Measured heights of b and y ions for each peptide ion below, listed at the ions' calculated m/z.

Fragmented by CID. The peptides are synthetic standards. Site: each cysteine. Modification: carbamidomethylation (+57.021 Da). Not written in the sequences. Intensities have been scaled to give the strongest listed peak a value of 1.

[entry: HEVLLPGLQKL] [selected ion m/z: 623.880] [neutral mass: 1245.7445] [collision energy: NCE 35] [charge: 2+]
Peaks
260.20 0.113 (y2)
267.11 0.388 (b2)
328.21 0.004 (y6++)
345.20 0.006 (b6++)
366.18 0.211 (b3)
373.71 0.010 (b7++)
388.26 0.036 (y3)
430.26 0.014 (b8++)
479.26 0.303 (b4)
490.83 0.013 (y9++)
494.28 0.026 (b9++)
501.34 0.033 (y4)
555.35 0.013 (y10++)
558.33 0.143 (b10++)
558.36 0.143 (y5)
592.35 1.000 (b5)
655.41 0.984 (y6)
689.40 0.028 (b6)
746.42 0.099 (b7)
768.50 0.280 (y7)
859.50 0.203 (b8)
881.58 0.416 (y8)
980.65 0.688 (y9)
987.56 0.433 (b9)
1109.69 0.206 (y10)
1115.66 0.017 (b10)

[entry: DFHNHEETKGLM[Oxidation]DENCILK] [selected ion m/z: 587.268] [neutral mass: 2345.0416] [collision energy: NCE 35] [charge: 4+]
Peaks
187.14 0.004 (y3++)
260.20 0.086 (y2)
263.10 0.052 (b2)
267.16 0.013 (y4++)
324.18 0.047 (y5++)
326.14 0.089 (b5++)
337.47 0.020 (b8+++)
373.28 0.057 (y3)
380.17 0.025 (b9+++)
390.66 0.176 (b6++)
399.18 0.030 (b10+++)
400.16 0.077 (b3)
446.22 0.077 (y7++)
446.22 0.077 (y11+++)
455.18 0.082 (b7++)
479.91 0.098 (y12+++)
505.70 0.208 (b8++)
514.20 0.159 (b4)
519.73 0.134 (y8++)
522.92 0.096 (y13+++)
533.31 0.206 (y4)
565.94 0.529 (y14+++)
567.24 0.687 (b14+++)
576.28 0.195 (y9++)
598.26 0.116 (b10++)
605.25 0.200 (b15+++)
611.62 0.115 (y15+++)
647.35 0.336 (y5)
649.64 0.557 (y16+++)
651.26 0.254 (b5)
658.60 0.215 (b16+++)
668.83 0.150 (y11++)
695.32 1.000 (y17+++)
696.29 0.351 (b17+++)
719.36 0.297 (y12++)
728.32 0.152 (b12++)
733.99 0.166 (b18+++)
744.35 0.187 (y18+++)
776.40 0.162 (y6)
780.31 0.230 (b6)
783.88 0.415 (y13++)
848.40 0.291 (y14++)
850.35 0.020 (b14++)
891.42 0.152 (y7)
907.38 0.090 (b15++)
909.35 0.010 (b7)
916.93 0.065 (y15++)
973.95 0.034 (y16++)
987.39 0.123 (b16++)
1010.40 0.022 (b8)
1038.46 0.020 (y8)
1043.93 0.026 (b17++)
1138.49 0.010 (b9)
1151.54 0.007 (y9)
1208.56 0.017 (y10)
1437.71 0.001 (y12)
1455.63 0.003 (b12)

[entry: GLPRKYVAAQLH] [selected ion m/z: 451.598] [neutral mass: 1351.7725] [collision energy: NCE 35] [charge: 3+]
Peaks
156.08 0.151 (y1)
171.11 0.080 (b2)
199.11 0.005 (y3++)
234.63 0.004 (y4++)
268.17 0.006 (b3)
269.16 0.041 (y2)
270.15 0.019 (y5++)
276.68 0.012 (b5++)
319.68 0.018 (y6++)
358.22 0.197 (b6++)
397.22 0.024 (y3)
401.22 0.037 (y7++)
407.75 0.117 (b7++)
424.27 0.026 (b4)
443.27 0.087 (b8++)
465.26 0.008 (y8++)
468.26 0.134 (y4)
478.79 0.018 (b9++)
539.29 0.371 (y5)
542.82 0.032 (b10++)
543.31 0.027 (y9++)
552.36 0.127 (b5)
591.84 1.000 (y10++)
599.36 0.069 (b11++)
638.36 0.096 (y6)
648.38 0.005 (y11++)
715.42 0.078 (b6)
801.43 0.018 (y7)
814.49 0.023 (b7)
885.53 0.005 (b8)
929.52 0.003 (y8)
956.57 0.003 (b9)
1084.63 0.001 (b10)
1085.62 0.001 (y9)

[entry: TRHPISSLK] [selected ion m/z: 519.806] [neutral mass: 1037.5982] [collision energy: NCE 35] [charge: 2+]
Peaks
147.11 0.044 (y1)
258.16 0.313 (b2)
260.20 0.224 (y2)
274.18 0.195 (y5++)
303.18 0.131 (b5++)
322.70 0.057 (y6++)
347.23 0.218 (y3)
390.21 0.221 (b7++)
391.23 0.248 (y7++)
395.21 0.322 (b3)
434.26 0.338 (y4)
446.75 0.431 (b8++)
469.28 0.694 (y8++)
547.34 0.089 (y5)
605.35 0.397 (b5)
644.40 0.381 (y6)
692.38 0.158 (b6)
779.42 0.312 (b7)
781.46 0.428 (y7)
892.50 1.000 (b8)
937.56 0.025 (y8)

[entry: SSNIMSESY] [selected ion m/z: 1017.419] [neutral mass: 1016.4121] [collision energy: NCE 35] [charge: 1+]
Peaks
289.11 0.007 (b3)
398.16 0.019 (y3)
402.20 0.112 (b4)
485.19 0.082 (y4)
533.24 0.379 (b5)
616.23 0.470 (y5)
620.27 0.230 (b6)
729.31 0.144 (y6)
749.31 0.615 (b7)
836.35 1.000 (b8)
843.36 0.077 (y7)
930.39 0.008 (y8)

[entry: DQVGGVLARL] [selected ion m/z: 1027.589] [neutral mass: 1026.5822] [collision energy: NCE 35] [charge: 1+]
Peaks
288.20 0.001 (y2)
343.16 0.001 (b3)
359.24 0.003 (y3)
400.18 0.001 (b4)
457.20 0.004 (b5)
472.32 0.005 (y4)
556.27 0.010 (b6)
571.39 0.003 (y5)
628.41 0.007 (y6)
669.36 0.013 (b7)
685.44 0.012 (y7)
740.39 0.019 (b8)
784.50 0.018 (y8)
896.49 0.082 (b9)
912.56 1.000 (y9)

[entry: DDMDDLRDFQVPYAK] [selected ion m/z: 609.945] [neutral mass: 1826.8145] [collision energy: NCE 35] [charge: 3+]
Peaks
218.15 0.011 (y2)
231.06 0.066 (b2)
239.64 0.015 (y4++)
289.17 0.011 (y5++)
353.20 0.033 (y6++)
362.10 0.037 (b3)
381.21 0.019 (y3)
426.73 0.031 (y7++)
431.17 0.023 (b7++)
477.13 0.057 (b4)
478.27 0.266 (y4)
484.25 0.022 (y8++)
488.69 0.034 (b8++)
562.22 0.319 (b9++)
562.30 0.319 (y9++)
577.33 0.328 (y5)
592.16 0.382 (b5)
618.84 0.200 (y10++)
626.25 0.202 (b10++)
675.79 0.131 (b11++)
676.35 0.269 (y11++)
705.24 0.232 (b6)
705.39 0.232 (y6)
724.31 0.047 (b12++)
733.87 0.794 (y12++)
799.39 1.000 (y13++)
805.84 0.036 (b13++)
841.36 0.095 (b14++)
852.46 0.023 (y7)
861.34 0.056 (b7)
967.49 0.028 (y8)
976.37 0.047 (b8)
1123.44 0.009 (b9)
1123.59 0.009 (y9)
1251.49 0.009 (b10)
1350.56 0.002 (b11)
1351.70 0.001 (y11)

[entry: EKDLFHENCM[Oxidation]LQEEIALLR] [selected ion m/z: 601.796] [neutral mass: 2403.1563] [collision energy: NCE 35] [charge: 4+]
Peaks
175.12 0.063 (y1)
187.09 0.023 (b3++)
201.15 0.030 (y3++)
236.67 0.023 (y4++)
257.47 0.013 (b6+++)
258.14 0.034 (b2)
288.20 0.226 (y2)
293.21 0.048 (y5++)
300.48 0.018 (b7+++)
317.17 0.014 (b5++)
338.49 0.021 (b8+++)
373.17 0.031 (b3)
391.84 0.042 (b9+++)
401.29 0.504 (y3)
422.25 0.103 (y7++)
440.85 0.068 (b10+++)
472.32 1.000 (y4)
478.54 0.207 (b11+++)
486.26 0.099 (b4)
486.28 0.099 (y8++)
507.24 0.051 (b8++)
521.23 0.442 (b12+++)
564.24 0.568 (b13+++)
585.41 0.698 (y5)
587.25 0.432 (b9++)
591.29 0.111 (y14+++)
607.26 0.180 (b14+++)
616.34 0.064 (y10++)
633.32 0.068 (b5)
640.31 0.057 (y15+++)
660.77 0.406 (b10++)
696.35 0.090 (y11++)
714.45 0.326 (y6)
716.35 0.114 (y17+++)
717.31 0.508 (b11++)
744.02 0.088 (b18+++)
753.38 0.076 (y12++)
770.38 0.087 (b6)
781.34 0.557 (b12++)
817.90 0.063 (y13++)
843.49 0.266 (y7)
845.86 0.282 (b13++)
886.43 0.010 (y14++)
899.43 0.039 (b7)
959.96 0.052 (y15++)
971.55 0.055 (y8)
1013.47 0.002 (b8)
1016.50 0.009 (y16++)
1058.99 0.036 (b17++)
1115.53 0.004 (b18++)
1173.50 0.005 (b9)
1231.67 0.003 (y10)
1391.70 0.004 (y11)

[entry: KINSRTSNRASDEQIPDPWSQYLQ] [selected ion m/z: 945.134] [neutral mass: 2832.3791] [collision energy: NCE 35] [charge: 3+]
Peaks
300.18 0.001 (b5++)
356.23 0.002 (b3)
394.22 0.001 (b7++)
423.22 0.013 (y3)
443.26 0.004 (b4)
451.25 0.002 (b8++)
551.28 0.015 (y4)
564.82 0.007 (b10++)
599.36 0.015 (b5)
608.33 0.008 (b11++)
638.31 0.025 (y5)
665.84 0.314 (b12++)
700.41 0.011 (b6)
730.37 0.041 (b13++)
794.40 0.154 (b14++)
824.39 0.015 (y6)
850.94 0.895 (b15++)
899.46 0.062 (b16++)
901.48 0.043 (b8)
921.45 0.375 (y7)
956.98 1.000 (b17++)
966.96 0.005 (y16++)
1005.50 0.026 (b18++)
1036.47 0.007 (y8)
1057.59 0.012 (b9)
1067.50 0.003 (y18++)
1098.54 0.162 (b19++)
1128.62 0.003 (b10)
1133.53 0.332 (y9)
1142.06 0.028 (b20++)
1196.07 0.002 (y20++)
1206.09 0.171 (b21++)
1215.66 0.005 (b11)
1239.59 0.014 (y21++)
1246.61 0.047 (y10)
1287.62 0.272 (b22++)
1296.61 0.037 (y22++)
1330.68 0.037 (b12)
1344.16 0.363 (b23++)
1353.15 0.041 (y23++)
1374.67 0.009 (y11)
1459.72 0.002 (b13)
1503.71 0.034 (y12)
1587.78 0.001 (b14)
1618.74 0.001 (y13)
1705.77 0.001 (y14)
1912.95 0.007 (b17)

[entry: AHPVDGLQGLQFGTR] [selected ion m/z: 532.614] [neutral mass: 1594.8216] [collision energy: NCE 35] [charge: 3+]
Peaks
167.10 0.001 (y3++)
175.12 0.021 (y1)
203.12 0.002 (b4++)
209.10 0.049 (b2)
240.63 0.010 (y4++)
276.17 0.075 (y2)
289.14 0.003 (b6++)
304.66 0.085 (y5++)
306.16 0.005 (b3)
333.19 0.346 (y3)
345.68 0.144 (b7++)
361.20 0.094 (y6++)
389.71 0.129 (y7++)
405.22 0.012 (b4)
409.71 0.448 (b8++)
438.22 0.208 (b9++)
453.74 0.345 (y8++)
480.26 0.857 (y4)
494.76 1.000 (b10++)
510.29 0.018 (y9++)
558.79 0.683 (b11++)
577.27 0.101 (b6)
596.31 0.009 (y11++)
608.32 0.793 (y5)
632.33 0.577 (b12++)
645.84 0.007 (y12++)
660.84 0.213 (b13++)
690.36 0.281 (b7)
694.37 0.159 (y13++)
711.36 0.106 (b14++)
721.40 0.097 (y6)
778.42 0.476 (y7)
818.42 0.162 (b8)
875.44 0.140 (b9)
906.48 0.039 (y8)
988.52 0.054 (b10)
1019.56 0.001 (y9)
1076.58 0.001 (y10)
1116.58 0.007 (b11)
1191.61 0.001 (y11)

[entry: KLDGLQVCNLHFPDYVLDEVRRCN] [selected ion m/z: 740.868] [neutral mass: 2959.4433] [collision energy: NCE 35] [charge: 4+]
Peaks
225.10 0.005 (y3++)
235.46 0.001 (y5+++)
242.19 0.021 (b2)
264.16 0.001 (b5++)
278.47 0.004 (y6+++)
293.09 0.005 (y2)
303.15 0.004 (y4++)
316.82 0.001 (y7+++)
328.19 0.005 (b6++)
352.68 0.053 (y5++)
357.21 0.072 (b3)
377.73 0.006 (b7++)
414.23 0.022 (b4)
417.21 0.105 (y6++)
426.89 0.006 (b11+++)
449.19 0.013 (y3)
457.74 0.007 (b8++)
475.92 0.003 (b12+++)
480.23 0.005 (y11+++)
512.58 0.007 (y12+++)
514.76 0.017 (b9++)
527.32 0.042 (b5)
531.26 0.008 (y8++)
546.61 0.004 (b14+++)
561.60 0.017 (y13+++)
571.31 0.036 (b10++)
605.29 0.028 (y4)
607.29 0.125 (y14+++)
633.99 0.010 (b16+++)
639.83 0.326 (b11++)
644.98 0.034 (y15+++)
655.38 0.084 (b6)
662.33 0.250 (y10++)
671.68 0.003 (b17+++)
683.00 0.034 (y16+++)
704.36 0.065 (y5)
710.02 0.021 (b18+++)
713.37 0.344 (b12++)
719.84 0.036 (y11++)
753.04 0.007 (b19+++)
754.45 0.049 (b7)
761.90 0.019 (b13++)
768.37 0.872 (y12++)
769.36 0.378 (y18+++)
786.06 0.013 (b20+++)
812.05 0.082 (y19+++)
819.41 0.078 (b14++)
833.40 0.308 (y6)
841.90 0.643 (y13++)
849.75 0.046 (y20+++)
868.75 0.232 (y21+++)
900.94 0.044 (b15++)
907.10 0.743 (y22+++)
910.43 0.561 (y14++)
914.48 0.043 (b8)
943.47 0.021 (b23+++)
944.79 1.000 (y23+++)
948.43 0.056 (y7)
950.47 0.050 (b16++)
966.97 0.080 (y15++)
1007.02 0.018 (b17++)
1023.99 0.078 (y16++)
1028.52 0.082 (b9)
1061.52 0.002 (y8)
1064.53 0.099 (b18++)
1104.01 0.164 (y17++)
1129.05 0.039 (b19++)
1141.60 0.122 (b10)
1153.54 0.075 (y18++)
1160.58 0.002 (y9)
1217.57 0.020 (y19++)
1256.64 0.001 (b21++)
1274.12 0.001 (y20++)
1278.66 0.008 (b11)
1302.63 0.003 (y21++)
1323.65 0.010 (y10)
1360.14 0.001 (y22++)
1414.70 0.001 (b23++)
1425.73 0.006 (b12)
1522.78 0.001 (b13)
1535.73 0.001 (y12)
1637.81 0.001 (b14)

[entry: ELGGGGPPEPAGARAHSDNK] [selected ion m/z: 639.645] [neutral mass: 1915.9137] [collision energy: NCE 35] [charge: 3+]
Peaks
232.11 0.001 (y4++)
243.13 0.026 (b2)
261.16 0.071 (y2)
300.16 0.005 (b3)
336.16 0.001 (y6++)
357.18 0.004 (b4)
376.18 0.003 (y3)
414.20 0.013 (b5)
414.21 0.013 (y7++)
449.73 0.007 (y8++)
463.21 0.007 (y4)
471.22 0.022 (b6)
478.24 0.017 (y9++)
513.76 0.002 (y10++)
562.28 0.237 (y11++)
568.27 0.003 (b7)
600.27 0.006 (y5)
623.81 0.003 (b14++)
626.81 0.012 (y12++)
665.33 0.001 (b8)
671.31 0.001 (y6)
675.33 0.134 (y13++)
723.86 1.000 (y14++)
727.86 0.003 (b16++)
752.37 0.342 (y15++)
780.88 0.207 (y16++)
794.37 0.007 (b9)
809.39 0.078 (y17++)
827.41 0.002 (y7)
828.89 0.065 (b18++)
837.90 0.496 (y18++)
885.91 0.012 (b19++)
891.42 0.003 (b10)
894.44 0.006 (y19++)
898.45 0.001 (y8)
955.47 0.001 (y9)
962.46 0.001 (b11)
1019.48 0.001 (b12)
1090.52 0.001 (b13)
1123.56 0.001 (y11)

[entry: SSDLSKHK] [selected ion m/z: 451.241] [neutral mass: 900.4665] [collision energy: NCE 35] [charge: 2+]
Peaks
147.11 0.570 (y1)
175.07 0.395 (b2)
250.15 0.010 (y4++)
284.17 1.000 (y2)
290.10 0.908 (b3)
306.70 0.126 (y5++)
364.21 0.921 (y6++)
403.18 0.713 (b4)
412.27 0.586 (y3)
490.21 0.882 (b5)
499.30 0.861 (y4)
612.38 0.857 (y5)
618.31 0.807 (b6)
727.41 0.775 (y6)
755.37 0.656 (b7)